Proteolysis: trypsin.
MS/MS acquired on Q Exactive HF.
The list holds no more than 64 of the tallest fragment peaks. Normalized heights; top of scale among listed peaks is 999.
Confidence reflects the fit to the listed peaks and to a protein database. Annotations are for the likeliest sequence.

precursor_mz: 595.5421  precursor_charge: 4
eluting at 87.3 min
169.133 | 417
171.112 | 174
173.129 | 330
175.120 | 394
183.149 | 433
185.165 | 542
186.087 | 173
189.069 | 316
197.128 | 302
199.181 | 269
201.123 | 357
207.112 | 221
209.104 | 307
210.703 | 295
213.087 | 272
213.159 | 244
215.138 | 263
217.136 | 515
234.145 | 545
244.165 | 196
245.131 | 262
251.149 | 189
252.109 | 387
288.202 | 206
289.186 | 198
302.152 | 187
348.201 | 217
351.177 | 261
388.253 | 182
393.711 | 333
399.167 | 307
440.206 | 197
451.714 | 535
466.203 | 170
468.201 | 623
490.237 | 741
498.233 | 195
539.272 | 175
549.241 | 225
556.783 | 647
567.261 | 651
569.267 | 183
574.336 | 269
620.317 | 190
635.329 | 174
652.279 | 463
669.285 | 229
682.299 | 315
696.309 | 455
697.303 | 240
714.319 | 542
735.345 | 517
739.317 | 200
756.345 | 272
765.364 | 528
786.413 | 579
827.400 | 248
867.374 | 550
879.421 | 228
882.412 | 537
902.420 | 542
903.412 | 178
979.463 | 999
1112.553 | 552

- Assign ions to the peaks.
  234.15 y2; 652.28 y6; 765.36 y7; 902.42 y8; 451.71 y8^2; 1112.55 y10; 556.78 y10^2; 209.10 b2; 468.20 b5; 682.30 b7; 739.32 b8; 867.37 b9; 440.21 a5; 302.15 int LMG; 348.20 int PIH

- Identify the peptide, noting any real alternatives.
  AHAGMVDGQLMGVPIHLSSEDSK
Chance of being right: 0.99
Other possibilities: -